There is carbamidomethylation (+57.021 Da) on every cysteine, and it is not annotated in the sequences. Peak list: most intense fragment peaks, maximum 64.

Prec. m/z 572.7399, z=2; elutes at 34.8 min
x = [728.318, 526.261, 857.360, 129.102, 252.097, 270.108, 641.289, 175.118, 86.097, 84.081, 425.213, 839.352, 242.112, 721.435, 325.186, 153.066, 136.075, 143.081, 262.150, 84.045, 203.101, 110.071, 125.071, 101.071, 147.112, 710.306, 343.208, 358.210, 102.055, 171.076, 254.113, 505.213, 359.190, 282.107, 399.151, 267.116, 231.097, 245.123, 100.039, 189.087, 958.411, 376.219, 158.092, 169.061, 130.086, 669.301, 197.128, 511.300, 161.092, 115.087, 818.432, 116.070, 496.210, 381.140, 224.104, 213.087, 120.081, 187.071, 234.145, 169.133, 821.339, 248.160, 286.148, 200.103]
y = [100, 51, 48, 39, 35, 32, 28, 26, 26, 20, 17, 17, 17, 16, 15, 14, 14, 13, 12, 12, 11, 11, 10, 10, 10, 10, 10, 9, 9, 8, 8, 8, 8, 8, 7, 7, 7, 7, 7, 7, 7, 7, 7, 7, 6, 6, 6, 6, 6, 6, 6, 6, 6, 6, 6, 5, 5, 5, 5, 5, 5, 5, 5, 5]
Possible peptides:
* [+42.0106]-GSTESDTYSR, probability 0.99
Calculated mass: 1143.4680 Da
Error: -2.4 ppm
Share of listed intensity explained: 54%
Protein's organism: Mytilus edulis
Residues whose order the peaks leave open: none
Identified fragments:
- 175.118: y1
- 262.150: y2
- 425.213: y3
- 526.261: y4
- 641.289: y5
- 728.318: y6
- 857.360: y7
- 958.411: y8
- 100.039: b1
- 187.071: b2
- 158.092: y1-NH3
- 245.123: y2-NH3
- 710.306: y6-H2O
- 839.352: y7-H2O
- 169.061: b2-H2O
- 270.108: b3-H2O
- 399.151: b4-H2O
- 161.092: ST-CO internal
- 171.076: ST-H2O internal
- 189.087: ST internal
- 203.101: TE-CO internal
- 213.087: TE-H2O internal
- 231.097: TE internal
- 84.045: immonium E-H2O
- 102.055: immonium E
- 136.075: immonium Y

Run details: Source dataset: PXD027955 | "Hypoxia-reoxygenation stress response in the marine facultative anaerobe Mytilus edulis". Species sampled: Mytilus edulis. Recorded for this sample: material: digestive gland mitochondria; extract: phosphoprotein enrichment; treatment: normoxic control. The sample was digested using trypsin. MS/MS acquired on Q Exactive.